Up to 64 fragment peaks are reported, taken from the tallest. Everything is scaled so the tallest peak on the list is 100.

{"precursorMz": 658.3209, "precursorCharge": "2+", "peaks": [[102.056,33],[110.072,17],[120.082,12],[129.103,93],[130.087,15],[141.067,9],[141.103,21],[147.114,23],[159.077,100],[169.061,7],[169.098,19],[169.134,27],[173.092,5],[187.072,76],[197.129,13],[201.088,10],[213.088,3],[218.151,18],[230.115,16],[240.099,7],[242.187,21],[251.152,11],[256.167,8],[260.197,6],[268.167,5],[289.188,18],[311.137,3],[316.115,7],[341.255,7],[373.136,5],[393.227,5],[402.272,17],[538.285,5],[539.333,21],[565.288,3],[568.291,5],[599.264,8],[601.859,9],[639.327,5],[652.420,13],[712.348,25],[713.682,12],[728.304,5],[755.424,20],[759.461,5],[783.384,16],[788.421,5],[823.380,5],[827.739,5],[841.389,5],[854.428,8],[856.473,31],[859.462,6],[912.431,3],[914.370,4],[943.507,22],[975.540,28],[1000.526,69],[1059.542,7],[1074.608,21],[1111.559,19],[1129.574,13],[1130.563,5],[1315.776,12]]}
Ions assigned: 147.114 is y1+; 218.151 is y2+; 289.188 is y3+; 402.272 is y4+; 539.333 is y5+; 652.420 is y6+; 755.424 is y7+; 856.473 is y8+; 943.507 is y9+; 1000.526 is y10+; 1129.574 is y11+; 565.288 is y11++; 187.072 is b2+; 316.115 is b3+; 373.136 is b4+; 914.370 is b9+; 129.103 is y1-H2O+; 130.087 is y1-NH3+; 1111.559 is y11-H2O+; 169.061 is b2-H2O+; 159.077 is a2+; 173.092 is internal AE-CO; 201.088 is internal AE; 251.152 is internal LH; 256.167 is internal LAA; 393.227 is internal HLAA; 102.056 is immonium E; 110.072 is immonium H
Peptide call: DAEGSTCLHLAAK
Probability: 99%
Mods: none; Monoisotopic mass: 1314.6238 Da; Share of listed intensity explained: 65%; From protein: Histone-lysine N-methyltransferase EHMT1 (EHMT1, Q9H9B1); Position in protein: 836-848; Neutral mass: 1314.627 Da; Residues the ladder does not order: D1-A2

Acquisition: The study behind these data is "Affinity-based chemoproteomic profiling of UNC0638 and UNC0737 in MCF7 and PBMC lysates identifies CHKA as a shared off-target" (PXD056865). The sample was taken from Homo sapiens. Sample conditions: strain: MCF7; material: whole cell lysate; extract: affinity pull-down on immobilised UNC0965 (biotinylated UNC0638). Enzymatic digestion was performed using trypsin. Instrument | Q Exactive. Note that fragments of known charge are reported as if singly charged.